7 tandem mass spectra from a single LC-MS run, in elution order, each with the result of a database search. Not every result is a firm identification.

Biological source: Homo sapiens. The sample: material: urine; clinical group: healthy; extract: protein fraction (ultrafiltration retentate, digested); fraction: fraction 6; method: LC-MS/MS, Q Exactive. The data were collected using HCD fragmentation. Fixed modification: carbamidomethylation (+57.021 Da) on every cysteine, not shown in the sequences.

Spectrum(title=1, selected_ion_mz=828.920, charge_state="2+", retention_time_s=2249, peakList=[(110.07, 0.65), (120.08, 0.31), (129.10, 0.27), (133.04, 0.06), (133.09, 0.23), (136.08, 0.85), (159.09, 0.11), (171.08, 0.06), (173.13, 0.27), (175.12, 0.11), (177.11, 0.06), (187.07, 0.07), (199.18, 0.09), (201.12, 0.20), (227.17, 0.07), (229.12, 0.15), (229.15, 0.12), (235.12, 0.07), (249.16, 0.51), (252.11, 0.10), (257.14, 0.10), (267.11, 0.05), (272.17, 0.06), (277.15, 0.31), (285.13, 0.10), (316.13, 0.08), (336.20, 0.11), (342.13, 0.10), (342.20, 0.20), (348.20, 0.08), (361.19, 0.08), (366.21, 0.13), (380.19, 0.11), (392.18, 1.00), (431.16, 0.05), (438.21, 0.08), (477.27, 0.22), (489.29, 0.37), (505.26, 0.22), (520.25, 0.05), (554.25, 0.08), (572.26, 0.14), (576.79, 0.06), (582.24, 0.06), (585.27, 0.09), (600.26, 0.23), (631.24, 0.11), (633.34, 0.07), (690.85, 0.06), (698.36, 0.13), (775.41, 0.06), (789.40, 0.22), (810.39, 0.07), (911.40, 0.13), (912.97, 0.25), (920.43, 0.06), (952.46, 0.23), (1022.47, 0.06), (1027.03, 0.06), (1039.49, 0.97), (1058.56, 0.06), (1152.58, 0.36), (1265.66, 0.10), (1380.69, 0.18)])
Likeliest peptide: YLDLISYGQDWRK
Probability correct: 0.99
Labelled peaks: 129.10 y1-H2O, 136.08 imm. Y, 159.09 imm. W, 173.13 internal IS-CO, 199.18 internal LI-CO, 201.12 internal IS, 227.17 internal LI, 229.12 internal LD, 249.16 a2, 277.15 b2, 342.20 internal LDL, 392.18 b3, 477.27 a4, 489.29 y3, 505.26 b4, 520.25 y8^2, 576.79 y9^2, 633.34 y10^2, 690.85 y11^2, 789.40 y6, 952.46 y7, 1022.47 y8-NH3, 1039.49 y8, 1152.58 y9, 1265.66 y10, 1380.69 y11

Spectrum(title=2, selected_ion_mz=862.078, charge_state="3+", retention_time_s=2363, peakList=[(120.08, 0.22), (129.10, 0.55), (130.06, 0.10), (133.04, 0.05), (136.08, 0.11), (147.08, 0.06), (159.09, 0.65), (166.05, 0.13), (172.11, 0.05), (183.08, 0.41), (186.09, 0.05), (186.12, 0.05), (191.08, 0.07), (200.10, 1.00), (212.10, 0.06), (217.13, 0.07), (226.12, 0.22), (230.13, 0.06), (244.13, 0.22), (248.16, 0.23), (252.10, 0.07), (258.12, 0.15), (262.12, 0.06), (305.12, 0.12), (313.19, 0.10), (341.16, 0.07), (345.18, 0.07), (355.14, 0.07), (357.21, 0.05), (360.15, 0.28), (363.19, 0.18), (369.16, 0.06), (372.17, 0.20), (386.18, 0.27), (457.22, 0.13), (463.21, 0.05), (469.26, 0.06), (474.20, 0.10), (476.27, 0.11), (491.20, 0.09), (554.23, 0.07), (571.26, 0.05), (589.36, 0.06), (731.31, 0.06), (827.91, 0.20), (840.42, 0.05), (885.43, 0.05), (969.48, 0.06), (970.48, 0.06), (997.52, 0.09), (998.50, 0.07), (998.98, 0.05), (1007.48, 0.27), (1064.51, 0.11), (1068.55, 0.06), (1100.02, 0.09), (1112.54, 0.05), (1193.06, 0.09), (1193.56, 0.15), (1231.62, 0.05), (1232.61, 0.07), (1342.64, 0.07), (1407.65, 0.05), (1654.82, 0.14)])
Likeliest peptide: AQWANPFDPSKTEDSSSFLIDKT
Probability correct: 0.99
Labelled peaks: 120.08 imm. F, 159.09 imm. W, 172.11 a2, 183.08 b2-NH3, 186.09 internal AN, 200.10 b2, 212.10 internal NP, 230.13 y4-NH3^2, 244.13 internal DK, 248.16 y2, 258.12 internal WA, 313.19 internal PSK, 345.18 y3-H2O, 357.21 internal IDK, 360.15 internal PFD, 363.19 y3, 369.16 b3-NH3, 372.17 internal WAN, 386.18 b3, 457.22 b4, 474.20 internal NPFD, 476.27 y4, 554.23 b5-NH3, 571.26 b5, 589.36 y5, 827.91 y15^2, 885.43 y16^2, 997.52 y9, 998.98 y18-NH3^2, 1007.48 y18^2, 1064.51 y19^2, 1100.02 y20^2, 1112.54 y10, 1193.06 y21^2, 1193.56 y21^2+i, 1342.64 y12, 1654.82 y15

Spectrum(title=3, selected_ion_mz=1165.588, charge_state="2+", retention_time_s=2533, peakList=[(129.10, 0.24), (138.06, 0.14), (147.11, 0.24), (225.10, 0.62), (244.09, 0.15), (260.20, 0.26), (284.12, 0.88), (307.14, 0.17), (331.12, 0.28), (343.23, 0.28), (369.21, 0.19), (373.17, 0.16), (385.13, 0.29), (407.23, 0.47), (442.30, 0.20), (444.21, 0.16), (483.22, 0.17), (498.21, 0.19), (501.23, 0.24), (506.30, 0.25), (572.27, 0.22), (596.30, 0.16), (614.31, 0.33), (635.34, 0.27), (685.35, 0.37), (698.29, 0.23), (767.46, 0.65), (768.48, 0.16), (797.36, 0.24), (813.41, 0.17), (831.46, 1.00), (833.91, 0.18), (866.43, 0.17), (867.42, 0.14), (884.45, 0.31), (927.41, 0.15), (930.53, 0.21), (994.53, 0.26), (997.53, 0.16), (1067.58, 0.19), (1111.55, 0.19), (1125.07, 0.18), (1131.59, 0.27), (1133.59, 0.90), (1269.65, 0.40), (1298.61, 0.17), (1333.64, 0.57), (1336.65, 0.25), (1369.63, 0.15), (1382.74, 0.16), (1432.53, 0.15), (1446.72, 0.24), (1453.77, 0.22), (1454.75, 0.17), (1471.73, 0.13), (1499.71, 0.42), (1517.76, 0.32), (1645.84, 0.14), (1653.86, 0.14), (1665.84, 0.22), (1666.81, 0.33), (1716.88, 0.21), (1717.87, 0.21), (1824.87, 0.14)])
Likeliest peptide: GLSDQLAQAISDHYPVEVM(+15.99)LK
Probability correct: 0.99
Labelled peaks: 129.10 y1-H2O, 147.11 y1, 244.09 internal DQ, 260.20 y2, 331.12 internal SDQ, 343.23 y3-CH4SO, 373.17 b4, 407.23 y3, 442.30 y4-CH4SO, 444.21 internal LSDQ, 483.22 b5-H2O, 501.23 b5, 506.30 y4, 572.27 internal PVEVM(+15.99), 596.30 b6-H2O, 614.31 b6, 635.34 y5, 685.35 b7, 767.46 y7-CH4SO, 813.41 b8, 831.46 y7, 866.43 b9-H2O, 867.42 b9-NH3, 884.45 b9, 930.53 y8-CH4SO, 994.53 y8, 997.53 b10, 1067.58 y9-CH4SO, 1131.59 y9, 1133.59 precursor-CH4SO^2, 1333.64 y11, 1336.65 b13, 1382.74 y12-CH4SO, 1446.72 y12, 1453.77 y13-CH4SO, 1499.71 b14, 1517.76 y13, 1645.84 y14, 1824.87 b17
Likely co-fragmented peptide: SHCIAEVENDEM(+15.99)PADLPSLAADFVESKDVCK (3+, m/z 1164.86): 225.10 b2, 307.14 y2, 385.13 b3, 498.21 b4, 698.29 b6, 797.36 b7, 1111.55 y9

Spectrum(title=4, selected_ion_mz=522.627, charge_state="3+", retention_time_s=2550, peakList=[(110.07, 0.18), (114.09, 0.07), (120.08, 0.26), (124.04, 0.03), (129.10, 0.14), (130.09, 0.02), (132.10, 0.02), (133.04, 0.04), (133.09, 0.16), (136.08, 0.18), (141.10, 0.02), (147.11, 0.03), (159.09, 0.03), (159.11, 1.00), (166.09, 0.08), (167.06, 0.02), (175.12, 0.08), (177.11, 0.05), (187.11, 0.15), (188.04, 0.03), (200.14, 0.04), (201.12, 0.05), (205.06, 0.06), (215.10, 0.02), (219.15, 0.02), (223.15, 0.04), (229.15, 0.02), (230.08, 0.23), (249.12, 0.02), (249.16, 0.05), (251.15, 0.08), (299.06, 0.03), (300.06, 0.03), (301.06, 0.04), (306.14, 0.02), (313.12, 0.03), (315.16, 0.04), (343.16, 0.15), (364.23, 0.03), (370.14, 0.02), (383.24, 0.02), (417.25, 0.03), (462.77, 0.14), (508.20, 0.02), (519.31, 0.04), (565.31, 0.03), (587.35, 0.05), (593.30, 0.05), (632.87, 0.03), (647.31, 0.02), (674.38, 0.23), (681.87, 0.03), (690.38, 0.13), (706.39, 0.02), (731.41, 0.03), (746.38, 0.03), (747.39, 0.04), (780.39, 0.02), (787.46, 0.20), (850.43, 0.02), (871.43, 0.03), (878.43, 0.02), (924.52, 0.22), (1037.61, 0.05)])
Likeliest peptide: SVDNLLHLSGLLER
Probability correct: 0.99
Labelled peaks: 110.07 imm. H, 159.11 a2, 175.12 y1, 187.11 b2, 201.12 internal LS, 215.10 internal VD, 223.15 internal LH-CO, 230.08 internal DN, 251.15 internal LH, 343.16 internal DNL, 364.23 internal LLH, 417.25 y3, 462.77 y8^2, 519.31 y9^2, 587.35 y5, 632.87 y11^2, 674.38 y6, 681.87 y12-NH3^2, 690.38 y12^2, 731.41 y13-NH3^2, 787.46 y7, 924.52 y8, 1037.61 y9

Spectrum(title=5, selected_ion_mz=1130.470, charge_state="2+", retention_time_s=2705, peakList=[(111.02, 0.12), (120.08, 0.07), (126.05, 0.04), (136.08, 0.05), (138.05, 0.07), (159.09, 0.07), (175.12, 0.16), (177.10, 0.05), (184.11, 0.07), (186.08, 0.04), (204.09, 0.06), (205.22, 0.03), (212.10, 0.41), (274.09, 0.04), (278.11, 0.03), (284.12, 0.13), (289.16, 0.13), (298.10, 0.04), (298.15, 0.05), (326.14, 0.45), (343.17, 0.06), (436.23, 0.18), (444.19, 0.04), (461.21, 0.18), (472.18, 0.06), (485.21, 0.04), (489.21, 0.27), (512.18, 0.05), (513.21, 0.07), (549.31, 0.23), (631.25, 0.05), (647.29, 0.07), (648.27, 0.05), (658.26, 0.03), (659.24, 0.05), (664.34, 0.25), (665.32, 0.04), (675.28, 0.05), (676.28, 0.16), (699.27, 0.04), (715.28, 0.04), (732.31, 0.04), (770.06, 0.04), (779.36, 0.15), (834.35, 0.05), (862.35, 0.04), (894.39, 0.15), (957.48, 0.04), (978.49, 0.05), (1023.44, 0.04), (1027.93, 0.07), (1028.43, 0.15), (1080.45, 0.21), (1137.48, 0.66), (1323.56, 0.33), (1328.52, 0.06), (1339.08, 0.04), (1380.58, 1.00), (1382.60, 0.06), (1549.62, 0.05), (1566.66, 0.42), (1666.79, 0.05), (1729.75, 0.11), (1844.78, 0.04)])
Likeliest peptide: GFPNN(+0.98)YWGWGGEDDDIFNR
Probability correct: 0.45
Next best: GFPN(+0.98)NYWGWGGEDDDIFNR (0.40); GFPNNYWGWGGEDDDIFNR with an M+1 precursor (0.15)
Labelled peaks under the best match: 120.08 imm. F, 136.08 imm. Y, 159.09 imm. W, 175.12 y1, 177.10 a2, 184.11 internal PN-CO, 212.10 internal PN, 289.16 y2, 436.23 y3, 513.21 b5-H2O, 549.31 y4, 664.34 y5, 676.28 b6-H2O, 779.36 y6, 862.35 b7-H2O, 894.39 y7, 1023.44 y8, 1028.43 y17^2, 1080.45 y9, 1137.48 y10, 1323.56 y11, 1380.58 y12, 1549.62 y13-NH3, 1566.66 y13, 1729.75 y14, 1844.78 y15

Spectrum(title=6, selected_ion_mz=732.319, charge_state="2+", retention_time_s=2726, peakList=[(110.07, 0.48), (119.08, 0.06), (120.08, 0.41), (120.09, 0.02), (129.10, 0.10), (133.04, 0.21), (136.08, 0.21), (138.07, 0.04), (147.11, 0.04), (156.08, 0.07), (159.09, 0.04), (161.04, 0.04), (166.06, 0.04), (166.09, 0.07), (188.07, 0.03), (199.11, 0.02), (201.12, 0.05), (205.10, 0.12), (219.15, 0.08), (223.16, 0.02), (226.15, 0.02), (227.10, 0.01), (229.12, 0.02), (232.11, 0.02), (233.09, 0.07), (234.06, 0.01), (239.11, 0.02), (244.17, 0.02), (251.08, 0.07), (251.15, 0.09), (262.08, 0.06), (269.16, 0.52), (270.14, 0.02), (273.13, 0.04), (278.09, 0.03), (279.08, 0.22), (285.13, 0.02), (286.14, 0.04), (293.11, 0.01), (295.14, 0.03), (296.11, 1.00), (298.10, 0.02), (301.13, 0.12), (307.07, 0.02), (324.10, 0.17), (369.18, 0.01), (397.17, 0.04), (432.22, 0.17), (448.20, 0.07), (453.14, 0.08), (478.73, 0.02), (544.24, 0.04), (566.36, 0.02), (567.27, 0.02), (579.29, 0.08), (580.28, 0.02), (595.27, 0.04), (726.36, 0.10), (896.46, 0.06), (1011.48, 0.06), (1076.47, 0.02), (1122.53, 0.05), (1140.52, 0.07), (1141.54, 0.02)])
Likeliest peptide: CYEDGIFFYHL
Probability correct: 0.99
Labelled peaks: 110.07 imm. H, 120.08 imm. F, 133.04 a1, 136.08 imm. Y, 251.15 y2-H2O, 269.16 y2, 273.13 internal YH-CO, 286.14 internal DGI, 293.11 internal YE, 295.14 internal FF, 296.11 a2, 301.13 internal YH, 324.10 b2, 432.22 y3, 448.20 internal FYH, 453.14 b3, 579.29 y4, 595.27 internal FFYH, 726.36 y5, 896.46 y7, 1011.48 y8

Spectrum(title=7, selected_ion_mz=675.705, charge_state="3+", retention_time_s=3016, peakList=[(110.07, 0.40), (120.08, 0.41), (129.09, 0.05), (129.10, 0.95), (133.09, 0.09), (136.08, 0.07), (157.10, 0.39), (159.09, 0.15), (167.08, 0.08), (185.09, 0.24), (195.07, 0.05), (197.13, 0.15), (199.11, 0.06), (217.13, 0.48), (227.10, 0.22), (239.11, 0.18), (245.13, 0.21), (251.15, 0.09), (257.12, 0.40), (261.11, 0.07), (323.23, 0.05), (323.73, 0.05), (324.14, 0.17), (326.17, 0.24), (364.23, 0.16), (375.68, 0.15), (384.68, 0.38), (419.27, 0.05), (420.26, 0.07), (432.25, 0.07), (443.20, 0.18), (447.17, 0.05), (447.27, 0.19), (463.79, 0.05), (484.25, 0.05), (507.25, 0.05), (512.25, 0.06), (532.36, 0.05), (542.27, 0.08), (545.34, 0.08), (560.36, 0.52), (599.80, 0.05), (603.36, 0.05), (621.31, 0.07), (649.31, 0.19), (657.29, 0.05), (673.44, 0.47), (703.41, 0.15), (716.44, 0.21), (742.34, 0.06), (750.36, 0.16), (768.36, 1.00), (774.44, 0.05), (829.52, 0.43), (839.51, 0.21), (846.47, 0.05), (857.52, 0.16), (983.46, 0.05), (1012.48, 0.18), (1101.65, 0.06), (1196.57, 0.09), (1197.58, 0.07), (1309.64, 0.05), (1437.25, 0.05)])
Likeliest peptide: GVPVLHLIPSPFPEVWHT
Probability correct: 0.99
Labelled peaks: 110.07 imm. H, 120.08 imm. F, 129.10 a2, 157.10 b2, 159.09 imm. W, 167.08 internal PS-H2O, 185.09 internal PS, 197.13 internal VP, 199.11 internal PE-CO, 217.13 internal PF-CO, 227.10 internal PE, 239.11 y2-H2O, 245.13 internal PF, 251.15 internal LH, 257.12 y2, 324.14 internal WH, 326.17 internal PEV, 364.23 internal LHL, 375.68 y6-H2O^2, 384.68 y6^2, 443.20 y3, 447.27 internal PVLH, 463.79 b9^2, 512.25 internal PEVW, 542.27 y4, 560.36 internal PVLHL, 603.36 b6, 649.31 internal PEVWH, 673.44 internal PVLHLI, 716.44 b7, 750.36 y6-H2O, 768.36 y6, 829.52 b8, 1012.48 y8, 1196.57 y10, 1309.64 y11